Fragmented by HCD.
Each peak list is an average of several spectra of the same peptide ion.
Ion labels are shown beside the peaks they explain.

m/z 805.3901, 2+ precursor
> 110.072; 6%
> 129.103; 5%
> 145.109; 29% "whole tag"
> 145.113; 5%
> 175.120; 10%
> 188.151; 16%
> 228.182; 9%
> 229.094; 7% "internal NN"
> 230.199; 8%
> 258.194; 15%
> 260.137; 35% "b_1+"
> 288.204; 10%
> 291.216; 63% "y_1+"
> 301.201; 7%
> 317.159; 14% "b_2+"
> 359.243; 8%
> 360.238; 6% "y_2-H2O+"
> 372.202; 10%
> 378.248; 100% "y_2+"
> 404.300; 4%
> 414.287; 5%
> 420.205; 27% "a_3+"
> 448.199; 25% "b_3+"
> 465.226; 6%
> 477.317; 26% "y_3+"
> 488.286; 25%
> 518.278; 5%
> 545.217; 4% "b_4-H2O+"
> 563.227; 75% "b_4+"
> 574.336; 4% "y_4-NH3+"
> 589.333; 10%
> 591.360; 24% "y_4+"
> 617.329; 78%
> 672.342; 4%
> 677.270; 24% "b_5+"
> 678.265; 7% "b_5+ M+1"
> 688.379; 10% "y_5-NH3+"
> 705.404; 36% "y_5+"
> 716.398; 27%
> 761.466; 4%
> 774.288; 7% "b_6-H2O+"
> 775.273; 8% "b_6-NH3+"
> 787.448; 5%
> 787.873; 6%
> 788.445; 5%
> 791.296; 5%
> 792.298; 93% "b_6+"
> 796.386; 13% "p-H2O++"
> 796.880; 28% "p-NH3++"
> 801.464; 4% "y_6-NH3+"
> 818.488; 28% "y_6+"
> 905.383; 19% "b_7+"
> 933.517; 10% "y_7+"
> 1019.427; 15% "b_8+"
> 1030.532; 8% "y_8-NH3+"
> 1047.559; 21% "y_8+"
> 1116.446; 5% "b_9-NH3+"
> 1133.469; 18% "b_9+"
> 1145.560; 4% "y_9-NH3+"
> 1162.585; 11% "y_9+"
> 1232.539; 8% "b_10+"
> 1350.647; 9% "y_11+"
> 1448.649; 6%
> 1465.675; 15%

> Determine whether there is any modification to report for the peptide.
Yes, it has an iTRAQ 4-plex tag on the N-terminus and an iTRAQ 4-plex tag on K12.

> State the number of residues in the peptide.
The peptide has 12 residues.

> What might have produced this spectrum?
[+144.1021]-DGMDNDINNVSK[+144.1021], 0.99

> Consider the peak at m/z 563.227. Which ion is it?
m/z 563.227 is b_4+: the first 4 residues (DGMD), charge 1+.

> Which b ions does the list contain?
b1, b2, b3, b4, b5, b6, b7, b8, b9 and b10.

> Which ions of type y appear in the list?
y1, y2, y3, y4, y5, y6, y7, y8, y9 and y11.